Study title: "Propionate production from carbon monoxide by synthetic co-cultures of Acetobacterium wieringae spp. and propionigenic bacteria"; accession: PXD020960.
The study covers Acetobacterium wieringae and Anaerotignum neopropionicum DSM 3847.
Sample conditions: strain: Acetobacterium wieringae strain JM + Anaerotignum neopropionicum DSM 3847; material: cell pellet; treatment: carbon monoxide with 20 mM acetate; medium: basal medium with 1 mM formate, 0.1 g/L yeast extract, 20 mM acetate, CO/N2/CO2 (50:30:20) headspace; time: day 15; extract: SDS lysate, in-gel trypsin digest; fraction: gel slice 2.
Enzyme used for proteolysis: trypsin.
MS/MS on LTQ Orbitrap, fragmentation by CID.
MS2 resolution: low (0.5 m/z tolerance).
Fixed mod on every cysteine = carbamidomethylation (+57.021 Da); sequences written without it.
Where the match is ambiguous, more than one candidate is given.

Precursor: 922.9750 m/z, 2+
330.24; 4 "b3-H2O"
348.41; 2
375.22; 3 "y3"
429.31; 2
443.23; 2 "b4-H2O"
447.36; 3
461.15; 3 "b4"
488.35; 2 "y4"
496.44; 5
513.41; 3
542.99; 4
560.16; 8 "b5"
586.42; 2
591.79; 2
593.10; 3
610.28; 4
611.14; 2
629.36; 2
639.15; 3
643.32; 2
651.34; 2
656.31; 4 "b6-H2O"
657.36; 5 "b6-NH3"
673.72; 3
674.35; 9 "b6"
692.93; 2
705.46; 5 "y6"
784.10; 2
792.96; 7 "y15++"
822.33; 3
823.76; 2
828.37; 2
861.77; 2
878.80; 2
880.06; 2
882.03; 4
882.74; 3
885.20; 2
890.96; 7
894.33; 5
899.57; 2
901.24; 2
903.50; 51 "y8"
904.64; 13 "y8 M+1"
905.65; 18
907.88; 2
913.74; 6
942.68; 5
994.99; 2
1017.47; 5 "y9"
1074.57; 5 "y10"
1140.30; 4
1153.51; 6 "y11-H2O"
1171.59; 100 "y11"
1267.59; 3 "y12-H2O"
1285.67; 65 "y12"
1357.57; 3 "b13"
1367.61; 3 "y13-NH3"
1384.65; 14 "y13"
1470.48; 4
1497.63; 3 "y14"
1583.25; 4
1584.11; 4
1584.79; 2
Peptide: M[+15.9949]ISIVNPGNPTGCILSR
Match confidence: very high
Modifications: oxidation on M1; Formula: C77H133N23O25S2; Precursor error: +3.8 ppm; Intensity explained: 71%; Bond coverage: 11 of 16; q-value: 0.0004; Source protein: Aminotransferase (CLNEO_23410, A0A136WD18); Position in protein: 165-181; Measured neutral mass: 1843.935 Da